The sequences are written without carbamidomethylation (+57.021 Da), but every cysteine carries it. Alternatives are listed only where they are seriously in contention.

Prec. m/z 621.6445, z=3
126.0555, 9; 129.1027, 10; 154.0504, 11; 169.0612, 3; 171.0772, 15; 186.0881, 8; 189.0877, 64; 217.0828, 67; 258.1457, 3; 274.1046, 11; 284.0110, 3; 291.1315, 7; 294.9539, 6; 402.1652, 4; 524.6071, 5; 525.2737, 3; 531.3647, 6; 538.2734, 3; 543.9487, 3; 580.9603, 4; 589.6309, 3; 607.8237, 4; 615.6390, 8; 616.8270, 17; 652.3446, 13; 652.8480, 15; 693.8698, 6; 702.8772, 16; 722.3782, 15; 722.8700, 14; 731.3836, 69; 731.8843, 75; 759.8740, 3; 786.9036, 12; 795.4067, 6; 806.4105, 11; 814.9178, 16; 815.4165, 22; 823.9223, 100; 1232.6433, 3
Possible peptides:
1. SEGQGTAGEEEEKKKQK (90%)
Monoisotopic mass: 1861.9017 Da
Precursor mass error: +5.3 ppm
Protein's organism: Homo sapiens
Residues whose order the peaks leave open: S1-E2, G8-K13, K14-K17
Ion assignments:
129.1027 → y1-H2O
186.0881 → int(GQ)
189.0877 → a2
217.0828 → b2
258.1457 → y2-NH3
274.1046 → b3
402.1652 → b4
531.3647 → y4
607.8237 → y10-H2O++
615.6390 → prec-H2O+++
616.8270 → y10++
652.3446 → y11++
652.8480 → y11++ M+1
693.8698 → y12-H2O++
702.8772 → y12++
722.3782 → y13-H2O++
722.8700 → y13-NH3++
731.3836 → y13++
731.8843 → y13++ M+1
786.9036 → y14-NH3++
795.4067 → y14++
814.9178 → y15-H2O++
815.4165 → y15-NH3++
823.9223 → y15++
1232.6433 → y10

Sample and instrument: Sample species: Homo sapiens. Precursors were fragmented using HCD.